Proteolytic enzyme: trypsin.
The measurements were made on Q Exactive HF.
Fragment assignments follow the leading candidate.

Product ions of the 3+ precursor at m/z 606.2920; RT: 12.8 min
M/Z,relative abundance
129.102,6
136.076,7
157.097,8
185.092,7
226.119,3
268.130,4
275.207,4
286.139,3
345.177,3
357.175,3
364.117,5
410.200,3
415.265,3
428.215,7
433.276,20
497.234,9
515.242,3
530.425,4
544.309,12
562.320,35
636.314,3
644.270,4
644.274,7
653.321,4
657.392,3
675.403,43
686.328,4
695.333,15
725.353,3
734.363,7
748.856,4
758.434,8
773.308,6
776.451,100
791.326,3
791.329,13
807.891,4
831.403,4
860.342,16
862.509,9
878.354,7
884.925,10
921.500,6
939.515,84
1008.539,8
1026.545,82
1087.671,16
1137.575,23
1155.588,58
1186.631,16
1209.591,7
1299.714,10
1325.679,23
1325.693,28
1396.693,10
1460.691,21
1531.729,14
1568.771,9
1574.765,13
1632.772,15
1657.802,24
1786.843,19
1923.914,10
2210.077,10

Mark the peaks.
275.207: y2 +KK
433.276: y4 +GT
562.320: y5 +E
675.403: y6 +L
776.451: y7 +T
939.515: y8 +Y
1026.545: y9 +S
1155.588: y10 +E
695.333: y12++ +SM[+15.9949]
1460.691: y13 +A
1531.729: y14 +A
1632.772: y15 +T
185.092: b2 +SP
286.139: b3 +T
357.175: b4 +A
428.215: b5 +A
515.242: b6 +S
791.326: b8 +M[+15.9949]E
878.354: b9 +S
129.102: y1-H2O
415.265: y4-H2O
544.309: y5-H2O
657.392: y6-H2O
758.434: y7-H2O
921.500: y8-H2O
1008.539: y9-H2O
1137.575: y10-H2O
686.328: y12-H2O++
1396.693: y13-CH4SO
1568.771: y15-CH4SO
807.891: y15-H2O++
268.130: b3-H2O
410.200: b5-H2O
497.234: b6-H2O
644.270: b7-H2O
773.308: b8-H2O
860.342: b9-H2O
157.097: a2
364.117: int(SM[+15.9949]E)
136.076: Imm-Y

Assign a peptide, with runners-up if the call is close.
SPTAASM[+15.9949]ESYTLEGTKK [99%]